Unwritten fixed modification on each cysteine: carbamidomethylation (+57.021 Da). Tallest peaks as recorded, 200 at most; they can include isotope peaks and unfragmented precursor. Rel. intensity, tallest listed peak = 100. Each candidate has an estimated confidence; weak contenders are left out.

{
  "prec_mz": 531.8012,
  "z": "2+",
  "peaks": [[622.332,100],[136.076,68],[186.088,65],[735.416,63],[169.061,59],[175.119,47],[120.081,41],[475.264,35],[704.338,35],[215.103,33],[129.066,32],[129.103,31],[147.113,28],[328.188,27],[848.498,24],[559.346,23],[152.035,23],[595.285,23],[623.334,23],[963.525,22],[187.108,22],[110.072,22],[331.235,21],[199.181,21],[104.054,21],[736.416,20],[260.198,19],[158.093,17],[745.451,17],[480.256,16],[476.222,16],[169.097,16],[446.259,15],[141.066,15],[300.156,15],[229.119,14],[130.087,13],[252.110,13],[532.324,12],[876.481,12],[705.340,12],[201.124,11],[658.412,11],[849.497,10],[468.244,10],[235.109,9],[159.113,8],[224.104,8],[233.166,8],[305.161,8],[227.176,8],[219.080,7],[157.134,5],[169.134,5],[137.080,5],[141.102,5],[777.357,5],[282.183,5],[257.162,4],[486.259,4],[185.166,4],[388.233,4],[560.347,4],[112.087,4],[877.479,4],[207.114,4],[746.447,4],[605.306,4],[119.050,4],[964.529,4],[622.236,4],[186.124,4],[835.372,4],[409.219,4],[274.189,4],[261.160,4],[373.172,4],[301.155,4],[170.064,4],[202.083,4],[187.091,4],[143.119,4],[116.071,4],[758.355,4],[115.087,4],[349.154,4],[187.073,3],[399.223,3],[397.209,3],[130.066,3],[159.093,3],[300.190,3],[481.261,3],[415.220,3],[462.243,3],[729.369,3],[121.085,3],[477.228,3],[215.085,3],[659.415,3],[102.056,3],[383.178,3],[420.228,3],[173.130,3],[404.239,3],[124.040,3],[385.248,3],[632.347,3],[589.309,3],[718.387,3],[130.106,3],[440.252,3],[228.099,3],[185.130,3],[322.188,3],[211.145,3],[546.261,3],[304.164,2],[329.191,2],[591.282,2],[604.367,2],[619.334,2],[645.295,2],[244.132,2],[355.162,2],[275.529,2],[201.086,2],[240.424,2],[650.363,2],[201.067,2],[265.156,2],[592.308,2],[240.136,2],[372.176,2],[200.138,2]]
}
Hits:
- VDILFSNVR	near certain, 99%
PTMs: none; Error: +0.8 ppm; Cleavages seen: 8 of 8; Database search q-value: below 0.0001; From protein: FACT complex subunit ctc-2 (ctc-2, Q8X0X6); Location: 707-715; Species: Neurospora crassa; Stretches of unproven order: none
Fragment assignments:
  112.087 Imm-R-NH3
  120.081 Imm-F
  121.085 Imm-F+i
  158.093 y1-NH3
  175.119 y1
  187.108 a2
  215.103 b2
  257.162 y2-NH3
  274.189 y2
  300.190 a3
  328.188 b3
  329.191 b3+i
  349.154 internal FSN
  388.233 y3
  475.264 y4
  605.306 y5-NH3
  622.332 y5
  623.334 y5+i
  718.387 y6-NH3
  735.416 y6
  736.416 y6+i
  848.498 y7
  849.497 y7+i
  963.525 y8
  964.529 y8+i

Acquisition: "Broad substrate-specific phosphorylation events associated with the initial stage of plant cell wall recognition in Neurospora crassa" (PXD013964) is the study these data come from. Taxon: Neurospora crassa. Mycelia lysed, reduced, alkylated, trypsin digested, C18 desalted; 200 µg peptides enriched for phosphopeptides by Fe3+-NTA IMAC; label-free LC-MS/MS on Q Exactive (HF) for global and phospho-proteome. Sample conditions: strain: FGSC 2489; genotype: wild type; medium: Vogel's salts, pre-grown on 2% sucrose; treatment: cellobiose; dose: 0.5%; time: 2 minute. The enzyme used for digestion was trypsin.